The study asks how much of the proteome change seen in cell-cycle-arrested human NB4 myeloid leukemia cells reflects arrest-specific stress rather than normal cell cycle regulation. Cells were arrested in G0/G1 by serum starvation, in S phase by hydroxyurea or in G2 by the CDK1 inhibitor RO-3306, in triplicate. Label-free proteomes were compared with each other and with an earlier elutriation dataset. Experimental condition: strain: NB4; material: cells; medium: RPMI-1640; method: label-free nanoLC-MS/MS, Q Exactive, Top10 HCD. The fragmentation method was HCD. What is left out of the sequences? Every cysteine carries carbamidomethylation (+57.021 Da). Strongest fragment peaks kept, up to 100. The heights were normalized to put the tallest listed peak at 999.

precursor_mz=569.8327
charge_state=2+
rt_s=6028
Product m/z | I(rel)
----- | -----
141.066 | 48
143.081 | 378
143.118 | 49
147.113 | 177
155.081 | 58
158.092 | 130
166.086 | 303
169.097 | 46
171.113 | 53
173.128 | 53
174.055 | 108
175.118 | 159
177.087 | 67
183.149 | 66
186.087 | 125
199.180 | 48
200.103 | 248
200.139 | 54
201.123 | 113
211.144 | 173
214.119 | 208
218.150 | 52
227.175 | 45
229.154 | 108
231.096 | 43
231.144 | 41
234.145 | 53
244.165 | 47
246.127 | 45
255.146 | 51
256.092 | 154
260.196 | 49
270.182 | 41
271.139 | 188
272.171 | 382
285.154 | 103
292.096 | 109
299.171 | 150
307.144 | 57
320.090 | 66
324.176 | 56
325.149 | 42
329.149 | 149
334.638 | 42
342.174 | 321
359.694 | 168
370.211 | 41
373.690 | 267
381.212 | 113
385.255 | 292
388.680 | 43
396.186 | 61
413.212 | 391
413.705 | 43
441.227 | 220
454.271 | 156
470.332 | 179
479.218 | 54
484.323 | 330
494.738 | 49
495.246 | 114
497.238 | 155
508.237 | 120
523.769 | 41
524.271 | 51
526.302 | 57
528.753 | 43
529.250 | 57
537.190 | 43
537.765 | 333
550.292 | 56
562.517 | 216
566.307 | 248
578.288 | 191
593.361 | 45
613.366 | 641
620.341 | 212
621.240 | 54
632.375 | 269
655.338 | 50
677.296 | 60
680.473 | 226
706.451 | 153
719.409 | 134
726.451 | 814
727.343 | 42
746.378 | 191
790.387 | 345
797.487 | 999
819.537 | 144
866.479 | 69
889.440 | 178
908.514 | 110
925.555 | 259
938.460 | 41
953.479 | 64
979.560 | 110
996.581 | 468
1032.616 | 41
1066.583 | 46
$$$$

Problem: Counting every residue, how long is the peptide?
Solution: A total of 10 residues.

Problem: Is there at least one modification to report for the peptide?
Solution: Yes, this peptide has carbamylation on the N-terminus.

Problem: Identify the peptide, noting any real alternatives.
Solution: (+43.01)-VAQALEVIPR 99%

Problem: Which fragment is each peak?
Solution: 175.118 [y1], 272.171 [y2], 385.255 [y3], 484.323 [y4], 613.366 [y5], 726.451 [y6], 797.487 [y7], 925.555 [y8], 996.581 [y9], 143.081 [b1], 214.119 [b2], 342.174 [b3], 413.212 [b4], 526.302 [b5], 655.338 [b6], 158.092 [y1-NH3], 255.146 [y2-NH3], 908.514 [y8-NH3], 454.271 [y8-H2O(2+)], 979.560 [y9-NH3], 325.149 [b3-NH3], 396.186 [b4-NH3], 183.149 [internal IP-CO], 200.103 [internal AQ], 211.144 [internal IP], 271.139 [internal AQA]

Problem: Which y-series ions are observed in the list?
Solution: y1, y2, y3, y4, y5, y6, y7, y8 and y9.

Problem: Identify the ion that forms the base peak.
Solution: The signal at m/z 797.487 corresponds to y7, namely the last 7 residues (ALEVIPR), charge 1+.

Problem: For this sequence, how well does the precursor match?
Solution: Expected m/z 569.8326; deviation +0.2 ppm.

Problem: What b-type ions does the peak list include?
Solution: b1, b2, b3, b4, b5 and b6.